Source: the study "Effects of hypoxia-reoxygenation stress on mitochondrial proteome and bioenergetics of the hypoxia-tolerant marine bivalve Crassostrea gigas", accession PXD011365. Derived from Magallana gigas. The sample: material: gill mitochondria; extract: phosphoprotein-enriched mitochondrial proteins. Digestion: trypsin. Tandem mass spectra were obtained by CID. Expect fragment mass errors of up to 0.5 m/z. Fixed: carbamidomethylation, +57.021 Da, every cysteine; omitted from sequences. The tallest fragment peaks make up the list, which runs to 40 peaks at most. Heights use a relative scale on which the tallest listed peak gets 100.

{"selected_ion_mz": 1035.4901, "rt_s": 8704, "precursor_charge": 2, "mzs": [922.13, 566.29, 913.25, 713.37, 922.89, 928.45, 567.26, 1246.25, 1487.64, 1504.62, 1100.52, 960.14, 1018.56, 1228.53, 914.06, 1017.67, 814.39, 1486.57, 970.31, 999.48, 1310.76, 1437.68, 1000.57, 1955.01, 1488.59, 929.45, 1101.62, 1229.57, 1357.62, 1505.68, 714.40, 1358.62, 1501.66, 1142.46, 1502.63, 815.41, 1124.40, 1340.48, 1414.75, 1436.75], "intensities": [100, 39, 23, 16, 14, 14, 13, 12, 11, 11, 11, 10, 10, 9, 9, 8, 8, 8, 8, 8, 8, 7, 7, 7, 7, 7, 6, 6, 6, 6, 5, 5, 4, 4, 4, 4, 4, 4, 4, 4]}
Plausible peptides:
#1 LNPEDSWQTANTFPFFR [0.99]
PTMs: none
Error: +0.7 ppm
Assignments:
mz,ion
566.29,y4
567.26,y4 isotope
713.37,y5
714.40,y5 isotope
814.39,y6
815.41,y6 isotope
922.13,y15^2
928.45,y7
929.45,y7 isotope
970.31,b8
999.48,y8
1100.52,y9
1101.62,y9 isotope
1124.40,b10-H2O
1142.46,b10
1228.53,y10
1229.57,y10 isotope
1340.48,b12-NH3
1357.62,b12
1358.62,b12 isotope
1414.75,y11
1486.57,b13-H2O
1487.64,b13-NH3
1488.59,b13-NH3 isotope
1501.66,y12
1502.63,y12 isotope
1504.62,b13
1505.68,b13 isotope